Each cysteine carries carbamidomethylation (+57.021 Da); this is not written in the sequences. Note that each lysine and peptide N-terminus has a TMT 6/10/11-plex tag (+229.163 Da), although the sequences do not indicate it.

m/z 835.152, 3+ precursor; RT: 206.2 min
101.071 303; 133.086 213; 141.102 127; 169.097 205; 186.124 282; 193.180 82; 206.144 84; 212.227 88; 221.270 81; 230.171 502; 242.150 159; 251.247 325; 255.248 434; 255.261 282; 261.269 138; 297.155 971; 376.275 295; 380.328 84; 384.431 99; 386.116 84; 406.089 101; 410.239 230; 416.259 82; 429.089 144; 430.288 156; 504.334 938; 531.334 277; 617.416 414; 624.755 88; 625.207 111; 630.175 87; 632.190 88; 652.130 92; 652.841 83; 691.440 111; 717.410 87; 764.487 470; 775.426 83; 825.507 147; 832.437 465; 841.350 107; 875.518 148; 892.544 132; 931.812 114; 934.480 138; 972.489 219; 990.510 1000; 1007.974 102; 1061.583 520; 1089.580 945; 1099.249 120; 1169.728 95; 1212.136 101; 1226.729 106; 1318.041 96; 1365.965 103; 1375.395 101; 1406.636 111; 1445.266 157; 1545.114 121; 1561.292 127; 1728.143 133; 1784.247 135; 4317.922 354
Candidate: VTTWDTGVPAQLLQFIGAK [99%]
Modifications: only the fixed ones
Intensity explained: 57%
Cleavages seen: 11 of 18
Neutral mass: 2502.434 Da
Ion assignments: Imm-Q at 101.07 | tag ion at 230.17 | int IGA at 242.15 | int PAQ at 297.16 | y1 at 376.28 | int PAQL at 410.24 | b2 at 430.29 | y3 at 504.33 | b3 at 531.33 | y4 at 617.42 | b4 at 717.41 | y5 at 764.49 | b5 at 832.44 | y6-NH3 at 875.52 | y6 at 892.54 | b7-H2O at 972.49 | b7 at 990.51 | a8 at 1061.58 | b8 at 1089.58

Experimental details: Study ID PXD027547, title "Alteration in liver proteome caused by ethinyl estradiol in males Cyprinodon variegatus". In terms of species, the sample is from Cyprinodon variegatus. The sample: run type: fraction series; material: liver; sex: male; TMT mix: 5 ethinyl estradiol 100 ng/L pools and 5 solvent control (DMSO) pools; time: 7 days exposure. The protein sample was treated with trypsin for digestion. Measurements were performed with LTQ Orbitrap Elite as the instrument.